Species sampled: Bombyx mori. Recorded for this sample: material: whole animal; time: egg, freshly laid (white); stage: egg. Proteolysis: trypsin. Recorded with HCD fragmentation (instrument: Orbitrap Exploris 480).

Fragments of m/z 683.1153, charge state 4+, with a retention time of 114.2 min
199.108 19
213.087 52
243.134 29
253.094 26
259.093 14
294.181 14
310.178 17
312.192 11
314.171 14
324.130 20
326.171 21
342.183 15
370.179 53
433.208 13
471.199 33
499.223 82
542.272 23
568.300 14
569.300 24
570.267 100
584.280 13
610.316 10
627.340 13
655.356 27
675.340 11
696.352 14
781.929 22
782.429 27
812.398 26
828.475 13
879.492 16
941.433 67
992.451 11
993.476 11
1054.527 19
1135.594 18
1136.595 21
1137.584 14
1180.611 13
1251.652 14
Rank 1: HDAFVLEEILPTLAADLK[Carbamidomethyl]ASVEYK
Est. probability: 65%
Other possibilities: HDAFVLEEILPTLAAD[Carbamidomethyl]LKASVEYK (confidence 5%)
The peaks do not settle the modification site.
Observed mass: 2728.432 Da
Ion assignments for the leading candidate:
310.178,y2
696.352,y6
1180.611,y10
1251.652,y11
781.929,y14++
253.094,b2
324.130,b3
471.199,b4
570.267,b5
342.183,b6++
812.398,b7
941.433,b8
1054.527,b9
1137.584,b21-NH3++
542.272,a5
199.108,internal-PT
243.134,internal-LE
259.093,internal-EE
294.181,internal-LPT-H2O
312.192,internal-LPT
433.208,internal-DAFV
782.429,y14++ isotope